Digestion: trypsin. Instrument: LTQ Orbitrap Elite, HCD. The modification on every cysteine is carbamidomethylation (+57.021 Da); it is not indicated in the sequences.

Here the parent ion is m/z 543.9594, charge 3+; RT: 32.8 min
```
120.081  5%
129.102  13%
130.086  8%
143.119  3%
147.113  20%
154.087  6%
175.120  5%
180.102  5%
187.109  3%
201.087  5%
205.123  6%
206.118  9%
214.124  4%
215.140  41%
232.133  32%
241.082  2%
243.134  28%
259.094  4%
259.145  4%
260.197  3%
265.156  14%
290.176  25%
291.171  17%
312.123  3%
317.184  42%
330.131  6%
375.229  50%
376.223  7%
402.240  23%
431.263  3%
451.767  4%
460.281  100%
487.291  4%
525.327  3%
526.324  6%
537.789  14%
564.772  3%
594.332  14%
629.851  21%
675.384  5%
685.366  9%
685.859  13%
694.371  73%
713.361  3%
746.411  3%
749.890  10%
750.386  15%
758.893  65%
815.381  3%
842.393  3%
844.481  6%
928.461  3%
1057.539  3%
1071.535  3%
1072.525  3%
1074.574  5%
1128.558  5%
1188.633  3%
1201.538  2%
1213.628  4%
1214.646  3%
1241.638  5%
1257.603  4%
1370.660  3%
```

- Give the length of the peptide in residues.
  A total of 15 residues.

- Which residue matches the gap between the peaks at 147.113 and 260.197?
  The spacing comes out at 113.084. That corresponds to leucine or isoleucine (L/I), residue mass 113.084.

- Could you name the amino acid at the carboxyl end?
  Residue: lysine (K).

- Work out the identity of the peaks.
  147.113 -> y1 +K | 260.197 -> y2 +L | 431.263 -> y4 +NG | 675.384 -> y6 +PF | 451.767 -> y8^2 +RA | 1074.574 -> y10 +GD | 537.789 -> y10^2 | 594.332 -> y11^2 +L | 629.851 -> y12^2 +A | 694.371 -> y13^2 +E | 758.893 -> y14^2 +E | 243.134 -> b2 +IE | 129.102 -> y1-H2O | 130.086 -> y1-NH3 | 1057.539 -> y10-NH3 | 685.366 -> y13-H2O^2 | 685.859 -> y13-NH3^2 | 749.890 -> y14-H2O^2 | 750.386 -> y14-NH3^2 | 215.140 -> a2 | 201.087 -> internal EA | 241.082 -> internal EE-H2O | 259.094 -> internal EE | 330.131 -> internal EEA | 120.081 -> Imm-F

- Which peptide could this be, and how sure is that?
  1) IEEALGDRAPFNGLK - 99%

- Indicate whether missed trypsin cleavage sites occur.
  Count: 1. Location: after R8.

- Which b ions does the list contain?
  b2.

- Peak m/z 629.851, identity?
  Assignment for m/z 629.851: y12^2, i.e. the last 12 residues (ALGDRAPFNGLK), charge 2+.

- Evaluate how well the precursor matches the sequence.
  The deviation from the calculated m/z of 543.9580 is +2.5 ppm.